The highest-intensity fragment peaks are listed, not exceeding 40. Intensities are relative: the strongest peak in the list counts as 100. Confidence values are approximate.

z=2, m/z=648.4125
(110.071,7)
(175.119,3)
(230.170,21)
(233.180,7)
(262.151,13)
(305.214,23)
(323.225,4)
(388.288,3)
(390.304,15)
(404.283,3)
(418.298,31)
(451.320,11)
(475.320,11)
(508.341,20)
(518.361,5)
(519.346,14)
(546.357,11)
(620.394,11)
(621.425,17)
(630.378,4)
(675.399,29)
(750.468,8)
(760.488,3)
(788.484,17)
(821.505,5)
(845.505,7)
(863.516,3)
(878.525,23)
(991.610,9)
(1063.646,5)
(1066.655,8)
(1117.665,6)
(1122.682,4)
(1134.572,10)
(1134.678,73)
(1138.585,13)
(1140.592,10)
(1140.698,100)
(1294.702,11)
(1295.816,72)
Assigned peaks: y(1) 451.320; y(2) 508.341; y(3) 621.425; y(4) 750.468; y(5) 821.505; y(6) 878.525; b(1) 418.298; b(2) 475.320; b(3) 546.357; b(4) 675.399; b(5) 788.484; b(6) 845.505; a(1) 390.304; a(3) 518.361; a(5) 760.488; parent 1295.816; tag ion 305.214
Likeliest peptide: (tmtpro)-LGAELGK(tmtpro)
Conf.: 99%
Formula: C46[13C]14H104N10[15N]4O16 | Error: -0.1 ppm | Intensity explained: 47% | Bonds covered: 6 of 6 | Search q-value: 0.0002 | Protein match: Phosphoribosyl pyrophosphate synthase-associated protein 1 (Prpsap1, Q63468)

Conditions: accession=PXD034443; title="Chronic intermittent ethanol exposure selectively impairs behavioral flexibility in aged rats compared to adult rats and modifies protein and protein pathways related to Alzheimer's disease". The specimen is from Rattus norvegicus. Conditions of this sample: material: hippocampus; time: young adult (8 weeks old at start); tmt mix: ethanol gavage and water gavage rats; fraction: 8. Protein digestion was performed with trypsin. Acquisition instrument: Q Exactive HF.